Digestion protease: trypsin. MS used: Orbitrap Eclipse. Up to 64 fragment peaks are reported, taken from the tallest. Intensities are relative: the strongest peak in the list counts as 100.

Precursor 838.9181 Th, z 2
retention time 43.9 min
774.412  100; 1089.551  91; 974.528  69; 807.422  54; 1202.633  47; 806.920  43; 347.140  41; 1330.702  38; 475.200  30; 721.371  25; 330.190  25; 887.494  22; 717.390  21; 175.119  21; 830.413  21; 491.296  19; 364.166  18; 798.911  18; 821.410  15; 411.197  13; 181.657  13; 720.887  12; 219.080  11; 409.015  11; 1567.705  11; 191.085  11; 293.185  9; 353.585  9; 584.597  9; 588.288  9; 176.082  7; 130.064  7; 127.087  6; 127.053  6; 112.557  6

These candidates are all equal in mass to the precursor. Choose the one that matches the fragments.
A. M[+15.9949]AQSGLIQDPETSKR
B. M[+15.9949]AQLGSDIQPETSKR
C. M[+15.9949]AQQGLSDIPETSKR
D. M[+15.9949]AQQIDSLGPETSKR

Choice D (M[+15.9949]AQQIDSLGPETSKR). b and y ions with a match: 6 for A, 6 for B, 8 for C and 13 for D.

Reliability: 99%
Identified fragments: 175.12 [y1] | 191.09 [a2] | 219.08 [b2] | 347.14 [b3] | 411.20 [b4-64] | 475.20 [b4] | 491.30 [y4] | 588.29 [b5] | 717.39 [y6] | 720.89 [y13-18^2+] | 721.37 [y13-17^2+] | 774.41 [y7] | 806.92 [p-64^2+] | 807.42 [p-64^2+ isotope] | 830.41 [p-17^2+] | 887.49 [y8] | 974.53 [y9] | 1089.55 [y10] | 1202.63 [y11] | 1330.70 [y12]